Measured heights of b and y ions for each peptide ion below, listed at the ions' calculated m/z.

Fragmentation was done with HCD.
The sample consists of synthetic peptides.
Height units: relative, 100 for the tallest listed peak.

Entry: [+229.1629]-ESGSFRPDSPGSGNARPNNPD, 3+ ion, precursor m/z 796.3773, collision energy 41
231.10 [36] y2
345.14 [5] y3
359.21 [17] b1
446.24 [7] b2
447.24 [21] b6^2+
495.76 [2] b7^2+
503.27 [11] b3
553.28 [100] b8^2+
556.24 [7] y5
590.30 [30] b4
596.79 [9] b9^2+
598.28 [3] y12^2+
673.83 [3] b11^2+
712.34 [3] y6
717.35 [3] b12^2+
737.37 [13] b5
745.86 [7] b13^2+
783.37 [5] y7
802.88 [13] b14^2+
838.40 [7] b15^2+
893.47 [2] b6
897.42 [2] y8
899.42 [2] y17^2+
942.93 [1] y18^2+
954.44 [4] y9
971.44 [1] y19^2+
1014.96 [4] y20^2+
1022.00 [1] b18^2+
1041.47 [3] y10
1098.49 [8] y11
1105.55 [5] b8
1195.55 [14] y12
1282.58 [25] y13
1397.60 [1] y14
1494.66 [6] y15

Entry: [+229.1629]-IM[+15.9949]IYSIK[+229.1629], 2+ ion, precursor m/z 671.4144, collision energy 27
343.25 [100] b1
376.28 [63] y1
489.36 [16] y2
490.29 [25] b2
576.39 [30] y3
603.37 [22] b3
739.46 [35] y4
766.44 [10] b4
852.54 [14] y5
853.47 [5] b5
966.55 [8] b6
999.57 [20] y6

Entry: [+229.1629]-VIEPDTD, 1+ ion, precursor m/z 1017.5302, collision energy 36
235.09 [2] y2
329.24 [51] b1
442.32 [42] b2
447.17 [14] y4
571.37 [100] b3
576.21 [1] y5
668.42 [2] b4
783.45 [22] b5
884.49 [4] b6

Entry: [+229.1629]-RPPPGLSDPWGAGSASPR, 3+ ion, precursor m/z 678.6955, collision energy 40
175.12 [18] y1
272.17 [8] y2
290.69 [4] b3^2+
339.22 [4] b4^2+
359.20 [5] y3
367.73 [10] b5^2+
386.27 [22] b1
424.27 [6] b6^2+
430.24 [4] y4
467.79 [9] b7^2+
493.25 [2] y10^2+
517.27 [6] y5
525.30 [100] b8^2+
573.83 [10] b9^2+
574.29 [17] y6
645.33 [14] y7
666.87 [3] b10^2+
695.38 [6] b11^2+
702.35 [65] y8
730.90 [3] b12^2+
734.45 [6] b5
759.41 [3] b13^2+
776.38 [2] y16^2+
802.92 [2] b14^2+
838.44 [2] b15^2+
847.54 [3] b6
888.43 [29] y9
930.48 [3] b17^2+
934.57 [3] b7
985.48 [65] y10
1049.59 [29] b8
1100.51 [2] y11
1187.54 [2] y12
1357.65 [1] y14
1454.70 [1] y15

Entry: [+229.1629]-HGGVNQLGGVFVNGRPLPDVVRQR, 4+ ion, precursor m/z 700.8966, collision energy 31
329.21 [42] y5^2+
347.70 [17] b5^2+
367.23 [8] b1
411.72 [100] b6^2+
468.27 [17] b7^2+
496.78 [8] b8^2+
525.29 [17] b9^2+
574.82 [8] b10^2+
580.34 [17] b4
622.69 [8] y17^3+
694.38 [25] b5
703.90 [8] y12^2+
753.44 [17] y13^2+
822.44 [17] b6
826.97 [33] y14^2+
876.51 [8] y15^2+
905.02 [17] y16^2+
933.53 [92] y17^2+
990.07 [25] y18^2+
1072.58 [25] b19^2+

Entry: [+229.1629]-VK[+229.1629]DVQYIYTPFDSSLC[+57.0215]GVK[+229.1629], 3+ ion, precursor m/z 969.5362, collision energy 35
329.24 [9] b1
343.75 [2] b2^2+
376.28 [38] y1
401.27 [42] b3^2+
450.80 [13] b4^2+
475.34 [7] y2
514.83 [80] b5^2+
532.37 [32] y3
596.36 [100] b6^2+
652.90 [61] b7^2+
669.85 [4] y10^2+
686.50 [4] b2
692.40 [37] y4
734.43 [26] b8^2+
784.96 [10] b9^2+
801.52 [17] b3
805.48 [14] y5
892.51 [12] y6
900.59 [8] b4
979.54 [22] y7
1028.65 [20] b5
1094.57 [13] y8
1191.71 [20] b6
1241.64 [7] y9
1304.80 [13] b7
1338.69 [36] y10
1439.74 [6] y11
1467.86 [8] b8
1568.91 [3] b9
1602.80 [4] y12

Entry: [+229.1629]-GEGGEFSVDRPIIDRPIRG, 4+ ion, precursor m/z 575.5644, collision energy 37
232.14 [2] y2
299.69 [100] y5^2+
398.25 [17] y10^3+
416.23 [3] b2
436.59 [1] y11^3+
442.28 [2] y4
473.26 [3] b3
518.82 [11] y9^2+
530.28 [9] b4
547.65 [2] y14^3+
596.87 [30] y10^2+
598.38 [3] y5
632.31 [3] b10^2+
654.38 [6] y11^2+
659.32 [24] b5
703.91 [3] y12^2+
747.43 [4] y13^2+
806.39 [5] b6
851.44 [23] b14^2+
893.42 [3] b7
1107.52 [3] b9

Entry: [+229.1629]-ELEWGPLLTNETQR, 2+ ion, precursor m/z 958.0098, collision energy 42
175.12 [30] y1
303.18 [9] y2
359.21 [100] b1
404.23 [19] y3
472.30 [39] b2
533.27 [4] y4
601.34 [54] b3
647.31 [5] y5
748.36 [6] y6
787.42 [9] b4
844.44 [24] b5
861.44 [3] y7
941.49 [2] b6
1054.58 [7] b7
1071.58 [5] y9
1128.60 [9] y10
1167.66 [1] b8
1314.68 [6] y11
1443.72 [1] y12

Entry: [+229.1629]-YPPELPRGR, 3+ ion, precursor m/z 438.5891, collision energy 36
175.12 [10] y1
232.14 [7] y2
243.15 [12] y4^2+
299.69 [62] y5^2+
364.21 [2] y6^2+
393.23 [89] b1
412.74 [36] y7^2+
461.27 [100] y8^2+
485.29 [12] y4
490.29 [10] b2
541.81 [1] b7^2+
570.32 [2] b8^2+
598.38 [6] y5
716.38 [42] b4
727.42 [3] y6
824.47 [19] y7
829.47 [2] b5
921.53 [8] y8

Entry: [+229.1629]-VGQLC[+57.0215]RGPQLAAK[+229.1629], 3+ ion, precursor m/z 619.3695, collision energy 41
329.24 [46] b1
376.28 [68] y1
386.26 [20] b2
447.31 [73] y2
472.27 [27] b6^2+
500.78 [8] b7^2+
514.32 [61] b3
518.35 [100] y3
535.34 [8] y8^2+
549.31 [4] b8^2+
613.34 [21] b9^2+
615.35 [7] y9^2+
627.40 [50] b4
631.43 [50] y4
669.88 [15] b10^2+
671.89 [10] y10^2+
705.40 [23] b11^2+
735.92 [4] y11^2+
740.92 [15] b12^2+
764.43 [59] y12^2+
787.43 [30] b5
856.55 [25] y6
913.57 [41] y7
943.53 [5] b6
1000.56 [3] b7
1225.67 [5] b9
1470.84 [7] y11